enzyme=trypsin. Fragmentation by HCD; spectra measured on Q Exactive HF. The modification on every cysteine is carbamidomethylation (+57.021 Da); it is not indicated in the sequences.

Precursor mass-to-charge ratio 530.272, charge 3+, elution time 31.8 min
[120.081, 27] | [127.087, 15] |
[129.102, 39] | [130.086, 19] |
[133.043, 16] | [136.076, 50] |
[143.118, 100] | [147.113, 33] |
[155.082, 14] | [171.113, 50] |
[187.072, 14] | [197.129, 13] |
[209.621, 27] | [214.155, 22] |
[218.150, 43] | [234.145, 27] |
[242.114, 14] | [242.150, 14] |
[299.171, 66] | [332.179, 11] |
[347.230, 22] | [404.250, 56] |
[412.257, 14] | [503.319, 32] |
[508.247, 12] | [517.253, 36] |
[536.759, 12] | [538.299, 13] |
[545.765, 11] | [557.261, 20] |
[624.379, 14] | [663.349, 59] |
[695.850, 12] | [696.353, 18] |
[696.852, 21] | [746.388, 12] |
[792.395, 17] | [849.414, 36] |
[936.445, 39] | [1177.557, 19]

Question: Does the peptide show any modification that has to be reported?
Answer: None.

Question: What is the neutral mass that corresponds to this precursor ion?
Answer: From (m/z − 1.00728) × 3 we get 1587.794 Da.

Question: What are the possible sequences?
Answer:
- AVQISGPSGECVSVAK: high, 99%

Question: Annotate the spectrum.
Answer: 127.087 int(GP-CO) | 129.102 y1-H2O | 130.086 y1-NH3 | 133.043 imm(C(cam)) | 143.118 a2 | 147.113 y1 | 155.082 int(GP) | 171.113 b2 | 187.072 int(GE) | 214.155 int(QI-CO) | 218.150 y2 | 242.114 int(SGP) | 242.150 int(QI) | 299.171 b3 | 332.179 y6++ | 404.250 y4 | 412.257 b4 | 503.319 y5 | 508.247 y10-H2O++ | 517.253 y10++ | 536.759 y11-H2O++ | 538.299 b6-H2O | 545.765 y11++ | 663.349 y6 | 792.395 y7 | 849.414 y8 | 936.445 y9 | 1177.557 y12

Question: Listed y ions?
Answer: y1, y2, y4, y5, y6, y7, y8, y9, y10, y11 and y12.

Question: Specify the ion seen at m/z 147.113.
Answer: What appears at m/z 147.113 is y1, namely the last residue (K), charge 1+.